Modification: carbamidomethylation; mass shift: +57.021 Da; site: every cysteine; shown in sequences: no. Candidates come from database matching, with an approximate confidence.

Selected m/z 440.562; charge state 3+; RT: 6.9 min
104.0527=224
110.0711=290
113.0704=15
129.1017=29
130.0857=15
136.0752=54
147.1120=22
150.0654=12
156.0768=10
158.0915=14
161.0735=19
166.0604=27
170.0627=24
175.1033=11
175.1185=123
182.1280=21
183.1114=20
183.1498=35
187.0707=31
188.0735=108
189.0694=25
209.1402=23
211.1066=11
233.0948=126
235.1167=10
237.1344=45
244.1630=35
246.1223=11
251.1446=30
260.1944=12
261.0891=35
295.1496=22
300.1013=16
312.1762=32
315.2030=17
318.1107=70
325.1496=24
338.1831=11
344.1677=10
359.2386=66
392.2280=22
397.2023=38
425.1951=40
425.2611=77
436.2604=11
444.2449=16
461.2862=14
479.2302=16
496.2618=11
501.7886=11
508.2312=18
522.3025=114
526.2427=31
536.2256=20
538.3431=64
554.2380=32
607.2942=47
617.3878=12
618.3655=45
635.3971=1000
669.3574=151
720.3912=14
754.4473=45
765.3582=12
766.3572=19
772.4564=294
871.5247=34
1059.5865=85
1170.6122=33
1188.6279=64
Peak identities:
* 175.12 = y1
* 312.18 = y2
* 425.26 = y3
* 538.34 = y4
* 635.40 = y5
* 772.46 = y6
* 871.52 = y7
* 501.79 = y8 2+
* 1059.59 = y9
* 1188.63 = y10
* 261.09 = b2
* 318.11 = b3
* 158.09 = y1-NH3
* 295.15 = y2-NH3
* 618.37 = y5-NH3
* 1170.61 = y10-H2O
* 300.10 = b3-H2O
* 233.09 = a2
* 161.07 = int(GM-CO)
* 187.07 = int(EG)
* 189.07 = int(GM)
* 209.14 = int(VH-CO)
* 235.12 = int(HP)
* 237.13 = int(VH)
* 425.20 = int(GMVH)
* 461.29 = int(HPIL)
* 104.05 = immonium M
* 110.07 = immonium H
Sequence: MEGMVHPILHR
Estimated probability: 0.99
Runners-up: none close
Modified residues: none
Chemical formula: C57H94N18O14S2
Share of listed intensity explained: 69%
Cleavages seen: 10 of 10
Measured neutral mass: 1318.664 Da
Residues the ladder does not order: none

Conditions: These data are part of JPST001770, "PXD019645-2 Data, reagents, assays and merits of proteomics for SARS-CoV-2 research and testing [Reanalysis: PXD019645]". Digestion enzyme: trypsin. The mass spectrometer was Orbitrap Fusion Lumos.